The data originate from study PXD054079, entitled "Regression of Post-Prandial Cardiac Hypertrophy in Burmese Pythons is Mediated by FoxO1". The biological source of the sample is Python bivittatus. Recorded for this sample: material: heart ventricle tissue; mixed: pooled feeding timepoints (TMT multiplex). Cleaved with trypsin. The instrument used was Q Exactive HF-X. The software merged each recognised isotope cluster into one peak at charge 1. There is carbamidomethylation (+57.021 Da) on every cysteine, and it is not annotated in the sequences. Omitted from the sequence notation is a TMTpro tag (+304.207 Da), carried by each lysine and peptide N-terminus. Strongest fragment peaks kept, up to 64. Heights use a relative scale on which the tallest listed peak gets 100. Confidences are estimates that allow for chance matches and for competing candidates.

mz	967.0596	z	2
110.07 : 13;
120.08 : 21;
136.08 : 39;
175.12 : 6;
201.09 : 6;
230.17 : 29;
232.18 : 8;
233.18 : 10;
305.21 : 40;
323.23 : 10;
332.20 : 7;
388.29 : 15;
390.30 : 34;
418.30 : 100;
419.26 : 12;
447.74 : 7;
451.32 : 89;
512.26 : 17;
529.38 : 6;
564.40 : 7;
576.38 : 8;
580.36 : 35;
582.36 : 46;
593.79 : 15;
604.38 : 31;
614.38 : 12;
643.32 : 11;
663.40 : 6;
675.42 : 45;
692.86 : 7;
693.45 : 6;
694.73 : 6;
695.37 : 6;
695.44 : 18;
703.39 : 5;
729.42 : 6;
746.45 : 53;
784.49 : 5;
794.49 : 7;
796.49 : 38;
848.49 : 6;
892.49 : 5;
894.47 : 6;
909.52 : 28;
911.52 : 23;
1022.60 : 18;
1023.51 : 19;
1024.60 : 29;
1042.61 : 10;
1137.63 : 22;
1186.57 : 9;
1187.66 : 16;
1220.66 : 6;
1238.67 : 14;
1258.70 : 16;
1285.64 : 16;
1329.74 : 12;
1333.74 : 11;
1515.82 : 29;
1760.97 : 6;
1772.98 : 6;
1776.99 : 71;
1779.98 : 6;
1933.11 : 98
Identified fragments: 451.32 (y1 +K), 582.36 (y2 +M), 695.44 (y3 +I), 796.49 (y4 +T), 911.52 (y5 +D), 1024.60 (y6 +L), 1187.66 (y7 +Y), 1258.70 (y8 +A), 1329.74 (y9 +A), 1515.82 (y10 +W), 418.30 (b1 +I), 604.38 (b2 +W), 675.42 (b3 +A), 746.45 (b4 +A), 909.52 (b5 +Y), 1022.60 (b6 +L), 1137.63 (b7 +D), 1238.67 (b8 +T), 1220.66 (b8-18), 1333.74 (b9-18), 390.30 (a1), 576.38 (a2), 1933.11 (precursor), 136.08 (Y immonium), 305.21 (whole tag)
Peptide call: IWAAYLDTIMK
Assignment confidence: 99%
Could also be: none
Modified residues: only the fixed ones | Molecular formula: C79[13C]14H147N15[15N]4O22S | Calculated mass: 1932.1040 Da | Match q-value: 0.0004 | Source protein: WASH complex subunit 5 (WASHC5, A0A9F2WJH1) | Organism: Python bivittatus